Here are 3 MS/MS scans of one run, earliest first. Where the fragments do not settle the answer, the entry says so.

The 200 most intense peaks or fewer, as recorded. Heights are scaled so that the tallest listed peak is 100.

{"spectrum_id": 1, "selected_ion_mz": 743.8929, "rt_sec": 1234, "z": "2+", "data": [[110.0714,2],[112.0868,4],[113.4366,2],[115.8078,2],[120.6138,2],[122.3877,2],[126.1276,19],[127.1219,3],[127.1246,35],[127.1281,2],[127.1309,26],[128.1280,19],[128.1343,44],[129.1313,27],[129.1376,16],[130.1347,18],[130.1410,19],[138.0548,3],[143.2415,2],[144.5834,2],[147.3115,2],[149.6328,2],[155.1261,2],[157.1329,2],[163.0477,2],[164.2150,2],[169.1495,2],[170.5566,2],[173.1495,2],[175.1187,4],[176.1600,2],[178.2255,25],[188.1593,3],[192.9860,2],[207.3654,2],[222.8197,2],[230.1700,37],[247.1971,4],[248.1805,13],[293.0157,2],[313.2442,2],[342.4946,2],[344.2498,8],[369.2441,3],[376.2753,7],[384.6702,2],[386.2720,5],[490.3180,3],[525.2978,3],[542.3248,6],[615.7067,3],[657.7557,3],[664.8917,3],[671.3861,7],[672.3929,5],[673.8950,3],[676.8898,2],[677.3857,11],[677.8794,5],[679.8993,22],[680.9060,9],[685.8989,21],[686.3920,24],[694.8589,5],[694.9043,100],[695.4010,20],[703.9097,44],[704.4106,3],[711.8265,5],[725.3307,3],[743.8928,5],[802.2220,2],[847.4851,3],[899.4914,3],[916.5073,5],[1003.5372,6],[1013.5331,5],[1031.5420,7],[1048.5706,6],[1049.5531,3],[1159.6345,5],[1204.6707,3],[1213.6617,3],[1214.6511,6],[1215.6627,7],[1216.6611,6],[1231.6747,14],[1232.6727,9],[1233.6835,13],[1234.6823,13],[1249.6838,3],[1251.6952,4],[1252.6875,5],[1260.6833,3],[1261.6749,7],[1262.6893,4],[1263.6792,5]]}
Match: (tmt)-RSS(ph)QTQNK(tmt)
Est. probability: 0.75
Other possibilities: (tmt)-RS(ph)SQTQNK(tmt), probability 0.10; (tmt)-RSSQT(ph)QNK(tmt), probability 0.10
The peaks do not settle the modification site.
Fragment matches (best match): 694.9043 [precursor-H3PO4 2+], 128.1343 [reporter], 230.1700 [whole tag], 127.1246 [reporter], 129.1313 [reporter], 127.1309 [reporter], 695.4010 [precursor-H3PO4 2+ isotope], 128.1280 [reporter], 126.1276 [reporter], 130.1410 [reporter], 130.1347 [reporter], 129.1376 [reporter], 376.2753 [y1], 542.3248 [b3-H3PO4], 1003.5372 [y7-H3PO4], 1013.5331 [b7-H3PO4], 386.2720 [b1], 916.5073 [y6-H3PO4], 743.8928 [precursor 2+], 112.0868 [imm(R-NH3)], 847.4851 [y5], 490.3180 [y2], 899.4914 [b6-H3PO4], 127.1219 [reporter], 127.1281 [reporter]

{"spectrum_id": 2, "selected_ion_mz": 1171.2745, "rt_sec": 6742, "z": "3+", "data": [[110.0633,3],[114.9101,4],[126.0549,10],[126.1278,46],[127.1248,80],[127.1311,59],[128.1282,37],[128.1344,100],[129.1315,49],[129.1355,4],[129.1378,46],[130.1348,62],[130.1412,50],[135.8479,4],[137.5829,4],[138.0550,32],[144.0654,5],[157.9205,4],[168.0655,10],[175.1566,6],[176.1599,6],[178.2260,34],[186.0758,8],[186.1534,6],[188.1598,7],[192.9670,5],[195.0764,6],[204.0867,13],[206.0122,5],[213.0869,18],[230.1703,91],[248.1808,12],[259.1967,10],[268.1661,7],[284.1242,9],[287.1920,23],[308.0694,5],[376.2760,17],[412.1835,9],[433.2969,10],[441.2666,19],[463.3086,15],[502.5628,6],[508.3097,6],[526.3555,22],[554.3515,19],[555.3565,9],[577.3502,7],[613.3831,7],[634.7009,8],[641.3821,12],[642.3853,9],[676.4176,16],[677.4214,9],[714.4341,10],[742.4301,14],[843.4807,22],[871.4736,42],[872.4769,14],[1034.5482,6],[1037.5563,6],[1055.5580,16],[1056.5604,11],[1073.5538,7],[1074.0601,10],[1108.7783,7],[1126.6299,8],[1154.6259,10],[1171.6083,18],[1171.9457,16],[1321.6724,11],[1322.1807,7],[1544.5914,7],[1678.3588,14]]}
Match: (tmt)-GPGLSTEPSVPDAQVSTRPSQSAGNADVNSK(tmt)
Est. probability: 0.90
Other possibilities: none close
Fragment matches: 128.1344 [reporter], 230.1703 [whole tag], 127.1248 [reporter], 130.1348 [reporter], 127.1311 [reporter], 130.1412 [reporter], 129.1315 [reporter], 129.1378 [reporter], 126.1278 [reporter], 871.4736 [b7], 128.1282 [reporter], 287.1920 [b1], 526.3555 [a4], 843.4807 [a7], 441.2666 [b3], 554.3515 [b4], 376.2760 [y1], 676.4176 [y4], 1055.5580 [b9], 463.3086 [y2], 742.4301 [b6], 872.4769 [b7 isotope], 641.3821 [b5], 1056.5604 [b9 isotope], 259.1967 [a1], 714.4341 [a6], 1074.0601 [y19 2+ isotope], 1154.6259 [b10], 677.4214 [y4 isotope], 412.1835 [internal PDAQ], 642.3853 [b5 isotope], 555.3565 [b4 isotope], 284.1242 [internal PDA], 1126.6299 [a10], 613.3831 [a5], 268.1661 [internal PGL], 1073.5538 [y19 2+], 577.3502 [y3], 1037.5563 [b9-H2O], 129.1355 [reporter]

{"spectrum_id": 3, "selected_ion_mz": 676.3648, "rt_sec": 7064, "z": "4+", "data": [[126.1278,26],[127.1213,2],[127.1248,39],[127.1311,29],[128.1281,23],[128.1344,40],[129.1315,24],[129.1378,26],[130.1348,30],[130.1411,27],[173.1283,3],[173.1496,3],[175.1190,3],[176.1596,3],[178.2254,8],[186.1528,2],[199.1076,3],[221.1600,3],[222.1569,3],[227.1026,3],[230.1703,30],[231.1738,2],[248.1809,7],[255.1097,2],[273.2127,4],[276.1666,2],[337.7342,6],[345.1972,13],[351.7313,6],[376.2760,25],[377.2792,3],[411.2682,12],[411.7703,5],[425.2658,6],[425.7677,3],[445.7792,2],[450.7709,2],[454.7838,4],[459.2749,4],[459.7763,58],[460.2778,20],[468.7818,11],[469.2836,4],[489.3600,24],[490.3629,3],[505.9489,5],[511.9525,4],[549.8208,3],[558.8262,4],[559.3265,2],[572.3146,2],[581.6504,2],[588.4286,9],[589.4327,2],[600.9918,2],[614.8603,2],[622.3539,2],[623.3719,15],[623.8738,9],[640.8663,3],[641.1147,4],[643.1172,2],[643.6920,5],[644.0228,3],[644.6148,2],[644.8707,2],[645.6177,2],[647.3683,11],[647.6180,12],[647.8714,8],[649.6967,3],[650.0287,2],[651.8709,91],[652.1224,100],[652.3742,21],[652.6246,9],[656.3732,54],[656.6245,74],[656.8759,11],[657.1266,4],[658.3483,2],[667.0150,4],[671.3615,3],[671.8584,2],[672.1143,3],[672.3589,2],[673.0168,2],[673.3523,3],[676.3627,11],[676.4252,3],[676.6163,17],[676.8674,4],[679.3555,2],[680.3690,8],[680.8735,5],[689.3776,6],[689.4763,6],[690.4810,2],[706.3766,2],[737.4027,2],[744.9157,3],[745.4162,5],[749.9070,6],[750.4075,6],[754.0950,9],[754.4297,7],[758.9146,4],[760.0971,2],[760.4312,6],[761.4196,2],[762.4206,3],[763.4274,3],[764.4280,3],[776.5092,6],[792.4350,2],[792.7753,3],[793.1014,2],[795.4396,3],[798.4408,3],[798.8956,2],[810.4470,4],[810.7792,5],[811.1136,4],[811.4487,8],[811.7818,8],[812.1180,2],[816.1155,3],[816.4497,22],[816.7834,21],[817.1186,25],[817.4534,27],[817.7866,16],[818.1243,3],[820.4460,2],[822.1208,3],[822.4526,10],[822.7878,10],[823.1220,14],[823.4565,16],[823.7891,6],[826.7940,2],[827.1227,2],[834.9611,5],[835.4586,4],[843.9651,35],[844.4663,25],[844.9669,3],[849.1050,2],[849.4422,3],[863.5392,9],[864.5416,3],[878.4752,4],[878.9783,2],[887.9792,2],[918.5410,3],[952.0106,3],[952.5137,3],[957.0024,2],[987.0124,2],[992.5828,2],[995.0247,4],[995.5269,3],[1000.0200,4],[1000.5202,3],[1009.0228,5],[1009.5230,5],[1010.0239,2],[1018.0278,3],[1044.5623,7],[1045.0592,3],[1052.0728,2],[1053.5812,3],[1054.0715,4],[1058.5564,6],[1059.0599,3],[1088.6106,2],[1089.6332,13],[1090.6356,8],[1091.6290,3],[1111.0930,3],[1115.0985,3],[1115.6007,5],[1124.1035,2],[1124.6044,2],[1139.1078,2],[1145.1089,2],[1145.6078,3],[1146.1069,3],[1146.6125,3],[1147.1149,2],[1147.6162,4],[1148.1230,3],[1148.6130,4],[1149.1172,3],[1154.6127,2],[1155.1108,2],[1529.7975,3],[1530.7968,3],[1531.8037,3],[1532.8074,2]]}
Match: (tmt)-DK(tmt)FS(ph)PTQDRPESSTVLK(tmt)
Est. probability: 0.98
Other possibilities: none close
Fragment matches: 652.1224 [precursor-H3PO4 4+ isotope], 651.8709 [precursor-H3PO4 4+], 459.7763 [b4-H3PO4 2+], 128.1344 [reporter], 127.1248 [reporter], 843.9651 [y13 2+], 130.1348 [reporter], 230.1703 [whole tag], 127.1311 [reporter], 130.1411 [reporter], 129.1378 [reporter], 126.1278 [reporter], 844.4663 [y13 2+ isotope], 376.2760 [y1], 129.1315 [reporter], 489.3600 [y2], 128.1281 [reporter], 652.3742 [precursor-H3PO4 4+ 2nd isotope], 460.2778 [b4-H3PO4 2+ isotope], 676.6163 [precursor 4+ isotope], 623.3719 [y9 2+], 345.1972 [b1], 1089.6332 [y8], 676.3627 [precursor 4+], 623.8738 [y9 2+ isotope], 652.6246 [precursor-H3PO4 4+ 3rd isotope], 863.5392 [y6], 588.4286 [y3], 680.3690 [b8-H3PO4 2+], 1090.6356 [y8 isotope], 1058.5564 [b15-H3PO4 2+], 425.2658 [b3 2+], 689.4763 [y4], 776.5092 [y5], 351.7313 [b2 2+], 1115.6007 [b16-H3PO4 2+ isotope], 1009.5230 [b14-H3PO4 2+ isotope], 834.9611 [y13-H2O 2+], 680.8735 [b8-H3PO4 2+ isotope], 745.4162 [y11 2+ isotope], 1009.0228 [b14-H3PO4 2+], 835.4586 [y13-H2O 2+ isotope], 676.8674 [precursor 4+ 2nd isotope], 558.8262 [b6-H3PO4 2+], 878.4752 [y14-H3PO4 2+], 952.0106 [y15-H3PO4 2+], 1059.0599 [b15-H3PO4 2+ isotope], 744.9157 [y11 2+], 844.9669 [y13 2+ 2nd isotope], 490.3629 [y2 isotope], 864.5416 [y6 isotope], 952.5137 [y15-H3PO4 2+ isotope], 1115.0985 [b16-H3PO4 2+], 425.7677 [b3 2+ isotope], 918.5410 [b4-H3PO4], 672.1143 [precursor-NH3 4+], 795.4396 [y12 2+], 377.2792 [y1 isotope], 1010.0239 [b14-H3PO4 2+ 2nd isotope], 589.4327 [y3 isotope], 672.3589 [precursor-NH3 4+ isotope], 798.8956 [b9-NH3 2+], 690.4810 [y4 isotope], 614.8603 [y9-NH3 2+], 231.1738 [whole tag isotope], 559.3265 [b6-H3PO4 2+ isotope], 878.9783 [y14-H3PO4 2+ isotope], 127.1213 [reporter], 992.5828 [y7]

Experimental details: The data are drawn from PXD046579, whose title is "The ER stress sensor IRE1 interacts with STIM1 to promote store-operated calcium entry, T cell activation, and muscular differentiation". The sample was prepared from Mus musculus. Lysis, trypsin digestion, TMT labelling, pooling, Fe-NTA phosphopeptide enrichment; nanoLC C18 180 min gradient on Orbitrap Fusion Lumos, DDA with HCD MS2 in Orbitrap. Sample details: strain: mouse embryonic fibroblasts; material: cells; medium: 25 mM glucose medium; extract: Fe-NTA phosphopeptide enrichment; mixed genotypes: IRE1 knockout and IRE1 knockout with IRE1-HA re-expression. Enzymatic digestion was performed using trypsin. MS/MS on Orbitrap Fusion Lumos, fragmentation by HCD.